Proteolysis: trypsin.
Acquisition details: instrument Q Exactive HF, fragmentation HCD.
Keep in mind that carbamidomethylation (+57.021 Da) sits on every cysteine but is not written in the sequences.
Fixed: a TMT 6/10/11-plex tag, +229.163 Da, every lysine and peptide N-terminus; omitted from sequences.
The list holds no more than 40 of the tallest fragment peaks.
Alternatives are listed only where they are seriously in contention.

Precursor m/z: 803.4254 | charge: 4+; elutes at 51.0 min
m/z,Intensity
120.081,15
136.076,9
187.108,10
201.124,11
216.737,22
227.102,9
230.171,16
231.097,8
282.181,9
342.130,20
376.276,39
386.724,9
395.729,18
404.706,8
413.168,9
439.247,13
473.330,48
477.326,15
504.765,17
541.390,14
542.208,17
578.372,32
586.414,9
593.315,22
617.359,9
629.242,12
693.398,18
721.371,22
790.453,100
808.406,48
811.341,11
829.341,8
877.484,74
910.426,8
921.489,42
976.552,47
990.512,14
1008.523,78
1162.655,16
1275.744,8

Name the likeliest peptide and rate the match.
FTDQSLSPEDAESLSVLSVVSPDTTK [0.99]

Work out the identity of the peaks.
  120.081 imm. F
  187.108 internal SV
  201.124 internal SL
  227.102 internal PE
  230.171 cleaved tag
  342.130 internal PED
  376.276 y1
  386.724 y5-H2O 2+
  395.729 y5 2+
  413.168 internal PEDA
  439.247 y6 2+
  477.326 y2
  542.208 internal PEDAE
  578.372 y3
  593.315 b3
  629.242 internal PEDAES
  693.398 y4
  721.371 b4
  790.453 y5
  808.406 b5
  877.484 y6
  921.489 b6
  976.552 y7
  990.512 b7-H2O
  1008.523 b7
  1162.655 y9
  1275.744 y10

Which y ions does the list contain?
y1, y2, y3, y4, y5, y6, y7, y9 and y10.

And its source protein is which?
Microtubule-associated protein 1A (Map1a, P34926), residues 1128 to 1153; the same sequence is also encoded elsewhere (other genes: 2).

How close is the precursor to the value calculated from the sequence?
The deviation from the calculated m/z of 803.4222 is +4.0 ppm.